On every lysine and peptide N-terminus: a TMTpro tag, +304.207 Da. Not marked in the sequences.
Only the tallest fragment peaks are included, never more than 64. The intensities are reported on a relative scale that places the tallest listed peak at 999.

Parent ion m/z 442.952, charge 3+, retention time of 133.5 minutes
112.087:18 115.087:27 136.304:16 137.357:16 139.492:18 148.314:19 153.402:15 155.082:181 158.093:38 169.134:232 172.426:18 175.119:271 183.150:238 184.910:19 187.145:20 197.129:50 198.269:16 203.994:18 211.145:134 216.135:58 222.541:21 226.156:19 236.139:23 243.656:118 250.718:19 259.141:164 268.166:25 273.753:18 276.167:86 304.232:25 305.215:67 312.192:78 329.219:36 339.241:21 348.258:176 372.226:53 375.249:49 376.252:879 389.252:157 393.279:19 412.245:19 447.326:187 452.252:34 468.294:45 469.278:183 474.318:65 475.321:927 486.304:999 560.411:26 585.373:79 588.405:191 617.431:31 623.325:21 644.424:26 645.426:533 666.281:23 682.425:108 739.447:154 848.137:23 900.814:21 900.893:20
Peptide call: AVLGPVPLTR
Reliability: 0.99
PTMs: only the fixed ones
Elemental formula: C55[13C]7H108N14[15N]2O15
Monoisotopic mass: 1325.8356 Da
Intensity explained: 89%
Cleavages seen: 9 of 9
Protein: LysM and putative peptidoglycan-binding domain-containing protein 1 (Lysmd1, Q9D0E3)
Species: Mus musculus
Residues whose order the peaks leave open: none
Ions assigned:
ion	m/z
y1 +R	175.119
y2 +T	276.167
y3 +L	389.252
y4 +P	486.304
y4^2	243.656
y5 +V	585.373
y6 +P	682.425
y7 +G	739.447
b1 +A	376.252
b2 +V	475.321
b3 +L	588.405
b4 +G	645.426
y1-NH3	158.093
y2-NH3	259.141
y3-NH3	372.226
y4-H2O	468.294
y4-NH3	469.278
a1	348.258
a2	447.326
a3	560.411
a4	617.431
internal-GP	155.082
internal-PV-CO	169.134
internal-PL-CO	183.150
internal-PV	197.129
internal-PL	211.145
internal-LGP	268.166
internal-PLT	312.192
Imm-R-NH3	112.087
tag ion	305.215

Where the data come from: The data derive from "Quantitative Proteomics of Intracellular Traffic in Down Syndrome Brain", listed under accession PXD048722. The sample material stems from Mus musculus. Recorded for this sample: strain: Ts65Dn x B6C3F1 offspring; material: cerebral cortex synaptic fraction; extract: Triton-insoluble synaptic fraction. Protein cleavage by trypsin. The mass spectrometer was Orbitrap Fusion.